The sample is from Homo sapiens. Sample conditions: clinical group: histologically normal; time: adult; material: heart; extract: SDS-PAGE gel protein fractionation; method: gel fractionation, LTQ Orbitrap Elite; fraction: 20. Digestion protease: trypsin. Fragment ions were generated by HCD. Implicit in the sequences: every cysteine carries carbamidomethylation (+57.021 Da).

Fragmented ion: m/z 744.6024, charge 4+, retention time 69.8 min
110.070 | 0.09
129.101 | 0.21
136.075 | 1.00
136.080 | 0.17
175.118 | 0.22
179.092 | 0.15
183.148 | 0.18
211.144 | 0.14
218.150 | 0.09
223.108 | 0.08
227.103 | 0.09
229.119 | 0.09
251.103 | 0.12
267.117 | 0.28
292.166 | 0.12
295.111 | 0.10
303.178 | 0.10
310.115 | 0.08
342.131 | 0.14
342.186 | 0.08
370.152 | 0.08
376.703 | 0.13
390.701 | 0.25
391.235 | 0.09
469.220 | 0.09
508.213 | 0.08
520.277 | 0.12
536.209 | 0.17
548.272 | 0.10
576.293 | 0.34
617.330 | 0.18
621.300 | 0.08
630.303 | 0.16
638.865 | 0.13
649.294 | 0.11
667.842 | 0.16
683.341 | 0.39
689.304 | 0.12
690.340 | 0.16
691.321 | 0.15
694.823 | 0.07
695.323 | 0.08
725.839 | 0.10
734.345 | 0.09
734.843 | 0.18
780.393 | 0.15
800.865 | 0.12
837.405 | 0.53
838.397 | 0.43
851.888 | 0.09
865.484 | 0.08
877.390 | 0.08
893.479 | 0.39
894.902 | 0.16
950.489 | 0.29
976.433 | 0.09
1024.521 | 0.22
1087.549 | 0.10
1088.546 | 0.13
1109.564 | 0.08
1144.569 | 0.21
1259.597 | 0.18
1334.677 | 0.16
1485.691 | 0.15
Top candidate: YKVEYPIMYSTDPEN(deam)GHIFNCIQR (99%)
Calculated mass: 2974.3630 Da
Precursor error: +5.9 ppm
Source protein: Glutathione S-transferase 3, mitochondrial (MGST3, O14880)
Residues: 36-59
Species: Homo sapiens
Measured neutral mass: 2974.380 Da
Interpreted peaks: 175.12 -> y1 | 303.18 -> y2 | 576.29 -> y4 | 690.34 -> y5 | 837.41 -> y6 | 950.49 -> y7 | 1087.55 -> y8 | 1144.57 -> y9 | 1259.60 -> y10 | 630.30 -> y10++ | 694.82 -> y11++ | 1485.69 -> y12 | 800.87 -> y13++ | 894.90 -> y15++ | 976.43 -> y16++ | 292.17 -> b2 | 391.24 -> b3 | 520.28 -> b4 | 683.34 -> b5 | 780.39 -> b6 | 390.70 -> b6++ | 893.48 -> b7 | 1024.52 -> b8 | 734.35 -> y12-H2O++ | 734.84 -> y12-NH3++ | 865.48 -> a7 | 183.15 -> internal PI-CO | 211.14 -> internal PI | 223.11 -> internal YS-CO | 227.10 -> internal PE | 229.12 -> internal VE | 251.10 -> internal YS | 267.12 -> internal MY-CO | 295.11 -> internal MY | 310.12 -> internal N(deam)GH | 342.13 -> internal DPE | 342.19 -> internal PIM | 536.21 -> internal PEN(deam)GH | 649.29 -> internal PEN(deam)GHI | 110.07 -> imm H | 136.08 -> imm Y | 695.32 -> y11++ M+1 | 1088.55 -> y8 M+1